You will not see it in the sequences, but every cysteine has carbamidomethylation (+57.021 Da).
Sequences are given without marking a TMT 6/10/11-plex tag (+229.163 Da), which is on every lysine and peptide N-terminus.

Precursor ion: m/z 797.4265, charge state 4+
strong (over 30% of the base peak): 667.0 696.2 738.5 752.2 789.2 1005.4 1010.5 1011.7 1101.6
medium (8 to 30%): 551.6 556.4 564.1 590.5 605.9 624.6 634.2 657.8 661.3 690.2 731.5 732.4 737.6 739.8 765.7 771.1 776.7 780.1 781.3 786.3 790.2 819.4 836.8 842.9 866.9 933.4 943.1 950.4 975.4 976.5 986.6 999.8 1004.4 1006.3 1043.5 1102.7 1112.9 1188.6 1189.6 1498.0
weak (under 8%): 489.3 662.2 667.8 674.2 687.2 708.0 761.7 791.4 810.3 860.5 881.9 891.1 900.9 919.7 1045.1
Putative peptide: DAEEDADKKPLVSPAGGSAATGAADR (0.99)
Modified residues: only the fixed ones
Molecular formula: C126[13C]12H227N34[15N]3O48
Calculated monoisotopic mass: 3185.6773 Da
Matched intensity: 53%
From protein: Uncharacterized protein (PAPYR_4785, A0ABQ8UJ49)
Residues: 132-157
Organism: Paratrimastix pyriformis
Order not shown by the fragments: D1-E4, K9-V12, A20-T21, G22-A23, A24-R26
Assignments: y5 (489.3); y7 (661.3); y8 (732.4); y9 (819.4); y11 (933.4); y12 (1004.4); y13 (1101.6); y13^2 (551.6); y14 (1188.6); y19^3 (738.5); y20^3 (776.7); b4 (674.2); b5 (789.2); b6 (860.5); b7 (975.4); b8^2 (667.0); b13^2 (1043.5); b13^3 (696.2); b15^3 (752.2); b19^3 (842.9); b23^3 (943.1); b25-H2O^2 or y17 (1498.0); y7 isotope (662.2); b5 isotope (790.2); y13 isotope (1102.7); y14 isotope (1189.6)

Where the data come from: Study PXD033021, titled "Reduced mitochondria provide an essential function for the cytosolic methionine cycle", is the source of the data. Derived from Paratrimastix pyriformis. Conditions of this sample: material: cells; tmt channels: differential centrifugation subcellular fractions (LOPIT). Digestion protease: trypsin. These are CID spectra acquired on Orbitrap Fusion. Fragment m/z values are accurate only to about 0.5.